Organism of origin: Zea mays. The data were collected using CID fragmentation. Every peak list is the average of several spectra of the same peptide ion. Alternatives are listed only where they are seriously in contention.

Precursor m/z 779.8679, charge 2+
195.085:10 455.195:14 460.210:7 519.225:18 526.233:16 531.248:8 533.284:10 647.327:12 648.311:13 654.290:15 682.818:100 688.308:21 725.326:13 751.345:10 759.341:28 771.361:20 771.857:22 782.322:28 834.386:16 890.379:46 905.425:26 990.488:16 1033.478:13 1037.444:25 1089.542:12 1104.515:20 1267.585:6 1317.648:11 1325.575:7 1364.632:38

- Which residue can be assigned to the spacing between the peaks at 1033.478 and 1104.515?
  Gap of 71.037 observed, consistent with residue mass 71.037 for alanine (A).

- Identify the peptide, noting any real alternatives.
  GHPYAQAWDDALSK
ID confidence: 0.99

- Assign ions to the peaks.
  195.085: b2, 455.195: b4, 460.210: int(PYAQ), 526.233: b5, 531.248: int(PYAQA), 533.284: y5, 648.311: y6, 654.290: b6, 682.818: y12^2, 725.326: b7, 751.345: y13^2, 834.386: y7, 905.425: y8, 1033.478: y9, 1104.515: y10, 1267.585: y11, 1325.575: b12, 1364.632: y12